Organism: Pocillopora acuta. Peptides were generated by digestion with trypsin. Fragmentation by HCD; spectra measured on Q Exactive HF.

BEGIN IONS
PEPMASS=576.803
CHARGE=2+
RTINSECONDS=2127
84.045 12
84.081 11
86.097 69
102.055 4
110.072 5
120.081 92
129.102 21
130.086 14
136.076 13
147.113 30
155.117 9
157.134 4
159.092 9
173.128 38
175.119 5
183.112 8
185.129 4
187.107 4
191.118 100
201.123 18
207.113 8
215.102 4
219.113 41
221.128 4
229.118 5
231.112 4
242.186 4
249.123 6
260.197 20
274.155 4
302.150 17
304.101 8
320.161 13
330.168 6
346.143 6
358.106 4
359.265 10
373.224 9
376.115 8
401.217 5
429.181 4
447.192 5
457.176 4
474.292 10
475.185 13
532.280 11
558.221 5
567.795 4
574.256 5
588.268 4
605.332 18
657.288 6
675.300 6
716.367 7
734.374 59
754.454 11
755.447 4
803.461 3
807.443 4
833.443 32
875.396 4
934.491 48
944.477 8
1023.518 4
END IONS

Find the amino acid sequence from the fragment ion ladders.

Neutral mass 1151.591 Da (precursor m/z 576.803, 2+).

Take water plus a proton (19.018) as the start and read the y series from the C-terminus:
y1 147.113: +128.095 = K
y2 260.197: +113.084 = L/I
y3 359.265: +99.068 = V
y4 474.292: +115.027 = D
y5 605.332: +131.040 = M
y6 734.374: +129.042 = E
y7 833.443: +99.069 = V
y8 934.491: +101.048 = T
Delta (MH+ - last y): 218.11 = a gap, perhaps A + F

With a proton (1.007) as the starting point, the b ladder from the N-terminus reads:
b2 219.113: +218.106 = a gap, perhaps A + F
b3 320.161: +101.048 = T

Partial sequence: <gap 218.106>TVEMDVLK. Mass does not tell L from I, so L stands for either.

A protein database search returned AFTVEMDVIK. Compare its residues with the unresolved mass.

The gap of 218.106 is AF, calculated 218.106.
Total: 1151.590 Da calculated, 1151.591 Da from the precursor.

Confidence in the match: very high, 99%
Peak annotations:
ion	m/z
immonium E-H2O	84.045
immonium K-NH3	84.081
immonium L/I	86.097
immonium E	102.055
immonium F	120.081
y1-H2O	129.102
y1-NH3	130.086
y1	147.113
internal-TV-CO	173.128
internal-TV-H2O	183.112
internal-DV-CO	187.107
a2	191.118
internal-TV	201.123
internal-DV	215.102
b2	219.113
internal-FT-CO	221.128
internal-VE	229.118
internal-FT-H2O	231.112
y2-H2O	242.186
internal-FT	249.123
y2	260.197
b3-H2O	302.150
b3	320.161
internal-TVE	330.168
internal-MDV	346.143
internal-EMD-H2O	358.106
y3	359.265
internal-EMD	376.115
b4-H2O	401.217
y4	474.292
internal-VEMD	475.185
y9-H2O++	532.280
prec-H2O++	567.795
y5	605.332
y6-H2O	716.367
y6	734.374
y7	833.443
b8-H2O	875.396
y8	934.491